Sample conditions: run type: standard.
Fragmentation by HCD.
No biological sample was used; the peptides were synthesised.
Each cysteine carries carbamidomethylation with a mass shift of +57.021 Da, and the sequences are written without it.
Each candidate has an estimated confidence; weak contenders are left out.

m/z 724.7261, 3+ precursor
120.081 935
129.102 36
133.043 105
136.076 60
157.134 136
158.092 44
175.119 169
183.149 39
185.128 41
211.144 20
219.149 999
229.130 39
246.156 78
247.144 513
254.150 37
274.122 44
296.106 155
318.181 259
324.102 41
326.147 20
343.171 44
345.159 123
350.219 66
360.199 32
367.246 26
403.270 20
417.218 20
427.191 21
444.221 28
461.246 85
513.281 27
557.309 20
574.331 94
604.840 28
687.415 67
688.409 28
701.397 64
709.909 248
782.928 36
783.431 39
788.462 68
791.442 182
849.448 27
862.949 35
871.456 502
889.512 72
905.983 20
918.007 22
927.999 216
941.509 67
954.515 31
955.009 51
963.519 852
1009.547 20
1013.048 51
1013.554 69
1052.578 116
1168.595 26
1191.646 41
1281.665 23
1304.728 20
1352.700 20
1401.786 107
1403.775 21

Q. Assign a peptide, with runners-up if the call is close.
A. FVAICYPLRYTTILTNAR
Estimated probability: 0.99

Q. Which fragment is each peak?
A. 120.08 is immonium F; 133.04 is immonium C(cam); 136.08 is immonium Y; 157.13 is int AI-CO; 158.09 is y1-NH3; 175.12 is y1; 183.15 is int PL-CO; 185.13 is int AI; 211.14 is int PL; 219.15 is a2; 246.16 is y2; 247.14 is b2; 274.12 is int IC; 296.11 is int CY-CO; 318.18 is b3; 324.10 is int CY; 343.17 is y3-NH3; 345.16 is int AIC; 360.20 is y3; 367.25 is int PLR; 444.22 is y4-NH3; 461.25 is y4; 557.31 is y5-NH3; 574.33 is y5; 604.84 is y10^2; 687.42 is y6; 701.40 is y12-NH3^2; 709.91 is y12^2; 782.93 is y13-NH3^2; 783.43 is y13-NH3^2+i; 788.46 is y7; 791.44 is y13^2; 862.95 is y14-NH3^2; 871.46 is y14^2; 889.51 is y8; 928.00 is y15^2; 954.52 is y16-H2O^2; 955.01 is b16-H2O^2; 963.52 is y16^2; 1013.05 is y17^2; 1013.55 is y17^2+i; 1052.58 is y9; 1191.65 is y10-NH3; 1304.73 is y11-NH3; 1401.79 is y12-NH3

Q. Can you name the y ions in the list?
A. y1, y2, y3, y4, y5, y6, y7, y8, y9, y10, y12, y13, y14, y15, y16 and y17.

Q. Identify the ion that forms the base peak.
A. The peak at m/z 219.149 belongs to a2, i.e. the first 2 residues (FV), charge 1+, minus CO.

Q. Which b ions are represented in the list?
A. b2 and b3.